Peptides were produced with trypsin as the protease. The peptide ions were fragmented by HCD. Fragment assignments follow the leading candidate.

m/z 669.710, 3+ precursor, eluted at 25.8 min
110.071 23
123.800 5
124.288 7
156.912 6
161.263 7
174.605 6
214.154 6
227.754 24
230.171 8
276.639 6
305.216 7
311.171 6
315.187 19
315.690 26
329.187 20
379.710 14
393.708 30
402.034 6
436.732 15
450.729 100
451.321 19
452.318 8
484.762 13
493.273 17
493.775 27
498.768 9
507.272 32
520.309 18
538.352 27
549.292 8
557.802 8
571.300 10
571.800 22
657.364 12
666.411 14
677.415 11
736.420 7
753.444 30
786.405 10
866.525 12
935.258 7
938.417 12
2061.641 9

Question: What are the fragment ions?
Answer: 451.321 [y1 +K[TMTpro]]; 538.352 [y2 +S]; 666.411 [y3 +Q]; 753.444 [y4 +S]; 866.525 [y5 +L]; 520.309 [b2 +[TMTpro]-NT]; 657.364 [b3 +H]; 329.187 [b3²⁺]; 786.405 [b4 +E]; 393.708 [b4²⁺]; 450.729 [b5²⁺ +N]; 507.272 [b6²⁺ +I]; 571.300 [b7²⁺ +Q]; 736.420 [y4-NH3]; 110.071 [imm(H)]; 305.216 [intact tag]

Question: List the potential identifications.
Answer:
#1 [TMTpro]-NTHENIQLSQSK[TMTpro] [99%]

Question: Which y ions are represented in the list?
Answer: y1, y2, y3, y4 and y5.

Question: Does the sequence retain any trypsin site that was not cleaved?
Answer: Zero missed sites.